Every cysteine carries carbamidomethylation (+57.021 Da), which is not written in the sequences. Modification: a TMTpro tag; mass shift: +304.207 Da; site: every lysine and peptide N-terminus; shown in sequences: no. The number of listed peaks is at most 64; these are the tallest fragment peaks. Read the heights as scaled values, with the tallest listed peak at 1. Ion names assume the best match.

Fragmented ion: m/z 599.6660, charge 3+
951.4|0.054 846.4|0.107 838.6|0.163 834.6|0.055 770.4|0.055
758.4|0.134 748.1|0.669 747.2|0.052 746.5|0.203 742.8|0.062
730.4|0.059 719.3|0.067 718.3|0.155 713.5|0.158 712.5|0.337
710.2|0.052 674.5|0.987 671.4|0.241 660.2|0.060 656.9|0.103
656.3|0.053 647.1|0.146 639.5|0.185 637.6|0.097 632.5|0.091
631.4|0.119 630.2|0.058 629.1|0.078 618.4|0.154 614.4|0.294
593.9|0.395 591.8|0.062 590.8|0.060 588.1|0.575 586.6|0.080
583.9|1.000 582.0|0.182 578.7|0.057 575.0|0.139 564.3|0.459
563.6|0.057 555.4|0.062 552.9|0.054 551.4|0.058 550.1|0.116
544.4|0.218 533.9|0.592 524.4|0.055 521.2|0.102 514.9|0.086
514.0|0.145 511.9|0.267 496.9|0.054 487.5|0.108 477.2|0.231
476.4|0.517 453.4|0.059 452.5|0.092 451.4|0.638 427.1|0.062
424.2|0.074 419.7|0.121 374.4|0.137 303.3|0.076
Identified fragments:
| m/z | ion |
|---|---|
| 303.3 | y2 +QR |
| 374.4 | y3 +A |
| 487.5 | y4 +L |
| 544.4 | y5 +G |
| 631.4 | y6 +S |
| 718.3 | y7 +S |
| 846.4 | y8 +Q |
| 838.6 | b4 |
| 583.9 | b7^2 +LQS |
| 712.5 | b10^2 +SGL |
| 748.1 | b11^2 +A |
| 575.0 | b7-18^2 |
| 647.1 | b9-18^2 |
| 593.9 | precursor-18^3 |
| 719.3 | y7 iso1 |
What it could be: {"IQEYLQSSGLAQR": 0.90}
Monoisotopic mass: 1795.9753 Da | Mass error: +0.5 ppm | Intensity explained: 32% | Cleavages seen: 8 of 12 | Taxon: Homo sapiens | Observed mass: 1795.976 Da

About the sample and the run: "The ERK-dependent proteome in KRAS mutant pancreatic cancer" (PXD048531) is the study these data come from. The biological material was derived from Homo sapiens. Sample details: material: cultured cells; health: pancreatic ductal adenocarcinoma (KRAS mutant); extract: total peptides (global proteome); multiplexed conditions: SCH772984 1 uM vs vehicle (DMSO), 1 h and 24 h; fraction: 15. Digested with trypsin. Instrument = Orbitrap Fusion Lumos; fragmentation = CID. Low-resolution MS/MS; allow 0.5 m/z on fragment masses.